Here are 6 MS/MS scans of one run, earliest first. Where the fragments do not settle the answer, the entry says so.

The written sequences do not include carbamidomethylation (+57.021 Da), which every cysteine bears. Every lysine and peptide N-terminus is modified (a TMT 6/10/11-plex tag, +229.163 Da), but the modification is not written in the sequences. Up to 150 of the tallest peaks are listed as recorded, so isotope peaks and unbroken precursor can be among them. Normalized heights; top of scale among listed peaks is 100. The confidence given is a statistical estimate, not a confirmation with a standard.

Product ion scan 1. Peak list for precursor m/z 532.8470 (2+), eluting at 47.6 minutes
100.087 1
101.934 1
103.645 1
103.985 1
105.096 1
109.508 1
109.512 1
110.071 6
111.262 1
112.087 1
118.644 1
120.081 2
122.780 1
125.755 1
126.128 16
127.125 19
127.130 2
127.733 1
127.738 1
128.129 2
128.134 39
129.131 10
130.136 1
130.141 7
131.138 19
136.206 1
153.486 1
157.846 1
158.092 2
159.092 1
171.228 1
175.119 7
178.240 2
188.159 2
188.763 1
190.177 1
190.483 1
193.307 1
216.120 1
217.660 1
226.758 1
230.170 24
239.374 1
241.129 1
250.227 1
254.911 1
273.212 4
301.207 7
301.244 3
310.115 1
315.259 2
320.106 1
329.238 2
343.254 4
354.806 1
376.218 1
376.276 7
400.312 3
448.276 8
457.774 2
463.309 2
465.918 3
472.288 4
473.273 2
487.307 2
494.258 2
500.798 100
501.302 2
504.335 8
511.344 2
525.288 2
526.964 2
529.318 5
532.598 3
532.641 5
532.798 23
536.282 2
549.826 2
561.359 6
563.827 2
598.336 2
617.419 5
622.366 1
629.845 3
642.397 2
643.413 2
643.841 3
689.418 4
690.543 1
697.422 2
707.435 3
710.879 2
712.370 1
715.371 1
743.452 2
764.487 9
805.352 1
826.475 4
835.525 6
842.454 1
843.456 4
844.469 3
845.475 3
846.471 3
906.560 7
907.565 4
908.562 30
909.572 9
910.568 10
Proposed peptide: none found

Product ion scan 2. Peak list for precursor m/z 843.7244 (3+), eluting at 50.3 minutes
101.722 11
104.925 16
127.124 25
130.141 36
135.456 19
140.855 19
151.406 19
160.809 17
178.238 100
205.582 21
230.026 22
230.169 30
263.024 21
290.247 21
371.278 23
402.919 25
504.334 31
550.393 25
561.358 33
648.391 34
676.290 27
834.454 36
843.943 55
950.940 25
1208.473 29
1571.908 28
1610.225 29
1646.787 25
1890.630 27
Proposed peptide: no peptide assigned

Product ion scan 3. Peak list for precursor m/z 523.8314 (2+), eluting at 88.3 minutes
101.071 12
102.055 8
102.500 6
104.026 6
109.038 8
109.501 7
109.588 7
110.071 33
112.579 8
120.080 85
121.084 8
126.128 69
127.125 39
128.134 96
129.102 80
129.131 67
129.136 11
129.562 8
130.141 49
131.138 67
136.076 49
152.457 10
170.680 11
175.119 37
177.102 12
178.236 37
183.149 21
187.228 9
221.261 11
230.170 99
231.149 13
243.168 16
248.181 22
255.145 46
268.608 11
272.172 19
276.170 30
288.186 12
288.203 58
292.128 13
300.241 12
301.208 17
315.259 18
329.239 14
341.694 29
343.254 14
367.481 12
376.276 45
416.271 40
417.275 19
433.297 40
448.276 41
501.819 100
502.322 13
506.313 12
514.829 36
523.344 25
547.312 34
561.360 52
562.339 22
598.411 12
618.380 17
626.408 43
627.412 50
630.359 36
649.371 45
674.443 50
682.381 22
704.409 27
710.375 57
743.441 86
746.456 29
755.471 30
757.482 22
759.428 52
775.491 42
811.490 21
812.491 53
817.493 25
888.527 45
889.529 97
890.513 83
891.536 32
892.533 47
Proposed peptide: AFLLTPR (confidence 0.75); or something else (confidence 0.25)
Fragment annotation: 120.080 is immonium F | 121.084 is immonium F M+1 | 126.128 is tag reporter | 127.125 is tag reporter | 128.134 is tag reporter | 129.131 is tag reporter | 129.136 is tag reporter | 130.141 is tag reporter | 131.138 is tag reporter | 175.119 is y1 | 230.170 is tag ion | 255.145 is y2-NH3 | 272.172 is y2 | 301.208 is b1 | 448.276 is b2 | 514.829 is precursor-H2O 2+ | 561.360 is b3 | 674.443 is b4 | 746.456 is y6 | 757.482 is b5-H2O | 775.491 is b5

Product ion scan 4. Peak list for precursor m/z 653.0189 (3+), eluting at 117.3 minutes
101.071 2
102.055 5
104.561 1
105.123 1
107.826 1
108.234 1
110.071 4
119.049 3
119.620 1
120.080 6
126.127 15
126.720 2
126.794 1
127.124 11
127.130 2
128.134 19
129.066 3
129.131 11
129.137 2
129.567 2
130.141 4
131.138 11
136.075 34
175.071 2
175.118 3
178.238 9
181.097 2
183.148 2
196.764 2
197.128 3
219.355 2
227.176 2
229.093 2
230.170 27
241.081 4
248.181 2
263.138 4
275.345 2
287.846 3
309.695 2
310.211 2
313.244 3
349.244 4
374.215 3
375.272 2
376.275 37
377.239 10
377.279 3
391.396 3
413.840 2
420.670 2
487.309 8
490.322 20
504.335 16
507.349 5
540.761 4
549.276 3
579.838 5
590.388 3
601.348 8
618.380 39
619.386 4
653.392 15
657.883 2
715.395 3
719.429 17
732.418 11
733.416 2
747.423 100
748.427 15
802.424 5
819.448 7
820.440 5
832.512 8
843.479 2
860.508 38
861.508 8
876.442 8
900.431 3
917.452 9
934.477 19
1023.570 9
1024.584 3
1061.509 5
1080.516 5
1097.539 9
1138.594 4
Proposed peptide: unassigned

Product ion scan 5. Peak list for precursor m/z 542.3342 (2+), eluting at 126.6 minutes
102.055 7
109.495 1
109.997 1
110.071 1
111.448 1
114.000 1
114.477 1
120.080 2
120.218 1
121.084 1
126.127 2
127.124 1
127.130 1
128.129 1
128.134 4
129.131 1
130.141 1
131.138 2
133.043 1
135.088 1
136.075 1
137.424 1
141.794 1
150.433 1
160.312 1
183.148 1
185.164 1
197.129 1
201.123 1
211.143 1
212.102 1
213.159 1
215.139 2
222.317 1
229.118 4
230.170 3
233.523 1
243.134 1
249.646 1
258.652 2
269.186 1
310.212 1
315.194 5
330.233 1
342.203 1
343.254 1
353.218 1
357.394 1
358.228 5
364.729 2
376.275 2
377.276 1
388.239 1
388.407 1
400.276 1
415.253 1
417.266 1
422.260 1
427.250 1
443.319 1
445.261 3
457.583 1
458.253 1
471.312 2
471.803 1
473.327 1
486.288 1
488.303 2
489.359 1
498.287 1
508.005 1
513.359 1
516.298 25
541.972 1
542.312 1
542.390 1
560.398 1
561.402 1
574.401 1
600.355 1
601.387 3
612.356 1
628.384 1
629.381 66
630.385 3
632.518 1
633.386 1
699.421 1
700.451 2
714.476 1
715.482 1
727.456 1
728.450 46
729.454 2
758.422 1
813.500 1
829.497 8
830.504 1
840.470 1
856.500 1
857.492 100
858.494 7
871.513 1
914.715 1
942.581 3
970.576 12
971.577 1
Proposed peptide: unidentified

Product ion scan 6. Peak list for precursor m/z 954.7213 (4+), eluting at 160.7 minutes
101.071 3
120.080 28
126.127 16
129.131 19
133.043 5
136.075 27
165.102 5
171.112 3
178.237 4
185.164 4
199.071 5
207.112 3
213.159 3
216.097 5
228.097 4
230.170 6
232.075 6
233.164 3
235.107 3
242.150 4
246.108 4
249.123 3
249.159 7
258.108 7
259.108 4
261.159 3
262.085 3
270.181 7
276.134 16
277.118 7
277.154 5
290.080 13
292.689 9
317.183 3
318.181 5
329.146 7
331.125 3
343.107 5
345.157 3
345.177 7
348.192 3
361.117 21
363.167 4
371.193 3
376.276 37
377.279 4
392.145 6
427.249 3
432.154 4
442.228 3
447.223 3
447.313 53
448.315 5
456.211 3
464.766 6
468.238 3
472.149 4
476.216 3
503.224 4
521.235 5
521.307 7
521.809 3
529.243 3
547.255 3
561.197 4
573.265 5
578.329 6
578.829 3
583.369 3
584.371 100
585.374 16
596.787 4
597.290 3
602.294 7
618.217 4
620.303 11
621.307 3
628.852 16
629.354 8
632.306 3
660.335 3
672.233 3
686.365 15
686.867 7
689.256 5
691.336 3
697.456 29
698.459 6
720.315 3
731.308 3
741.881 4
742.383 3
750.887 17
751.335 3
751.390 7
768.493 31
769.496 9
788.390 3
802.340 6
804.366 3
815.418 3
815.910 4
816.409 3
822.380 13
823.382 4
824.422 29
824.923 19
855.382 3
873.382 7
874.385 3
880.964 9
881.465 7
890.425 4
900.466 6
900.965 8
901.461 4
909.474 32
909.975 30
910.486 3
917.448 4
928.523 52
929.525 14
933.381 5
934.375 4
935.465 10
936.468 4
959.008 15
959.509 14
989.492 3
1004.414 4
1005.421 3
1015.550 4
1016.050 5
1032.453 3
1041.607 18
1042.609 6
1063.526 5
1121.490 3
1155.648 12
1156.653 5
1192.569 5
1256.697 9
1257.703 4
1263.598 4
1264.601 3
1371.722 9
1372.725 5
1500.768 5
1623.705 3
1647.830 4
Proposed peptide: no peptide assigned

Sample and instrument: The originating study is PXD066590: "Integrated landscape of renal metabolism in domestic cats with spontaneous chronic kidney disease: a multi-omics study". organism=Felis catus. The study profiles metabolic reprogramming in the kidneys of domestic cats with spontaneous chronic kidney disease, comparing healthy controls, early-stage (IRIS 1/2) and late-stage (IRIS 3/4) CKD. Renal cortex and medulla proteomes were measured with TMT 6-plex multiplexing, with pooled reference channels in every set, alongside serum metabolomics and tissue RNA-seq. Enzyme: trypsin. Run on Orbitrap Fusion Lumos.